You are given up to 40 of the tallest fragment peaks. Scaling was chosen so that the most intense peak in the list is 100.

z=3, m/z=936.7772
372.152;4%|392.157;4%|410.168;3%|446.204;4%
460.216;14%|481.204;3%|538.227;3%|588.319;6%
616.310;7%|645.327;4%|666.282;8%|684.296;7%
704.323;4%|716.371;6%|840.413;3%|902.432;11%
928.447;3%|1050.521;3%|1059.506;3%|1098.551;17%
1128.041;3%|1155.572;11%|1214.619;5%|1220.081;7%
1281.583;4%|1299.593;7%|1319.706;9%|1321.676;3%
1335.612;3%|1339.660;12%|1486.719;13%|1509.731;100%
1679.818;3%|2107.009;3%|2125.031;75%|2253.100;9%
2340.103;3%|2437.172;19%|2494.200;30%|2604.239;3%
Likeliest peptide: GEQGPSGAP[Oxidation]GFQGLP[Oxidation]GP[Oxidation]AGPVGEAGKP[Oxidation]GDR [0.70]
Observed mass: 2807.310 Da
Peak assignments:
460.22 → y4
588.32 → y5
645.33 → y6
716.37 → y7
902.43 → y9
1098.55 → y11
1155.57 → y12
1339.66 → y14
1509.73 → y16
1679.82 → y18
840.41 → y18^2+
2125.03 → y22
2253.10 → y24
2340.10 → y25
2437.17 → y26
2494.20 → y27
372.15 → b4
684.30 → b8
1299.59 → b14
2107.01 → y22-H2O
2604.24 → y28-H2O
538.23 → b6-H2O
666.28 → b8-H2O
1281.58 → b14-H2O
446.20 → internal-P[Oxidation]GFQ
616.31 → internal-P[Oxidation]GFQGL

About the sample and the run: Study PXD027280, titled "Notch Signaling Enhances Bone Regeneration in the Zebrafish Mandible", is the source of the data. Sample from Danio rerio. The sample: material: regenerating mandible tissue. The sample was digested using trypsin. MS used: Q Exactive HF. Note that fragments of known charge are reported as if singly charged.